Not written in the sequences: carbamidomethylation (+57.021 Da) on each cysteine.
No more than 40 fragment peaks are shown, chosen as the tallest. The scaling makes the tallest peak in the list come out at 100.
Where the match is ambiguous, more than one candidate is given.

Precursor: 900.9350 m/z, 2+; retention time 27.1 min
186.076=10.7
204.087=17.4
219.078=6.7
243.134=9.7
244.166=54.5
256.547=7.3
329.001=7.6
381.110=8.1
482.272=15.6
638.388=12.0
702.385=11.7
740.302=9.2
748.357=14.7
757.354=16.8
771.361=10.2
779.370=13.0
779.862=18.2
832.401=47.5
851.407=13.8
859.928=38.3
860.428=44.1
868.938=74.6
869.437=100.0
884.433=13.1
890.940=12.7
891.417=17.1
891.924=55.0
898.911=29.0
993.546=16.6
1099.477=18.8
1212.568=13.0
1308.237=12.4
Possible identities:
- LEAM[Oxidation]KLNECVDHTPK | probable
Modifications: oxidation on M4
Chemical formula: C75H125N21O26S2
Precursor error: +0.5 ppm
Share of listed intensity explained: 52%
Bonds covered: 5 of 14
Taxon: Homo sapiens
Neutral mass: 1799.855 Da
Residues the ladder does not order: L1-E2, A3-K5, N7-D11, H12-T13, P14-K15
Peaks accounted for: 243.134 b2; 244.166 y2; 482.272 y4; 638.388 b6-64; 702.385 b6; 771.361 y13-17(2+); 779.862 y13(2+); 868.938 parent-64(2+); 869.437 parent-64(2+) M+1; 891.924 parent-18(2+); 1099.477 y9; 1212.568 y10

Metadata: The biological source of the sample is Homo sapiens. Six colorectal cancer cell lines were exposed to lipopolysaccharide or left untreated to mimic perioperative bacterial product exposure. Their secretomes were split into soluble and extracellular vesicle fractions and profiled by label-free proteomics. Sample details: health: colorectal cancer. Cleaved with trypsin. The peptide ions were fragmented by HCD; the mass spectrometer was Q Exactive.